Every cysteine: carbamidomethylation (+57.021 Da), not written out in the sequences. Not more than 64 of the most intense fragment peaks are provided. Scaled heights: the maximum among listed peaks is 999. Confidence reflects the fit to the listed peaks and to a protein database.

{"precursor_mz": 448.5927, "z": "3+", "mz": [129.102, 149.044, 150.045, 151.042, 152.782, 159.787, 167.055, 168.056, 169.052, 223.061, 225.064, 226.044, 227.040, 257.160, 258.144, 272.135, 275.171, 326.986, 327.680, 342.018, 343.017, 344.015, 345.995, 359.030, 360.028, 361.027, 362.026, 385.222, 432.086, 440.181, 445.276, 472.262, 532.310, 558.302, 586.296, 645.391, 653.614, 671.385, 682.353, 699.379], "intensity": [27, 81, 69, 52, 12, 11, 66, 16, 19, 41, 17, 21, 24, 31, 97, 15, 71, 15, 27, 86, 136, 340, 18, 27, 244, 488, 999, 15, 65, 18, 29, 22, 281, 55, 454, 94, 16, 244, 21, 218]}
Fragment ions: 275.171 y_2 +QK | 445.276 y_4 +GL | 532.310 y_5 +S | 645.391 y_6 +L | 272.135 b_2 +DR | 385.222 b_3 +L | 586.296 b_5 +SN | 699.379 b_6 +I | 129.102 y_1-H2O | 257.160 y_2-H2O | 258.144 y_2-NH3 | 682.353 b_6-NH3 | 558.302 a_5 | 671.385 a_6
ID: DRLSNILSGLQK
Probability correct: 99%
PTMs: none
Calculated monoisotopic mass: 1342.7569 Da
Error: -0.4 ppm
Intensity explained: 36%
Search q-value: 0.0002
From protein: oligopeptidase A (LOC113498031, A0A7E5VZF6)
Residues: 188-199
Organism: Trichoplusia ni
Order taken from the database: D1-R2, S4-N5, G9-L10, Q11-K12

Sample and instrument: Species in the dataset: Spodoptera frugiperda and Trichoplusia ni. The sample: strain: High Five; material: cells; extract: tryptic peptides, high pH reversed-phase prefractionated; method: MaxQuant Andromeda peak list, HCD FTMS. Proteins were digested with trypsin. Processing: isotope clusters collapsed and converted to charge 1; other peaks left as measured.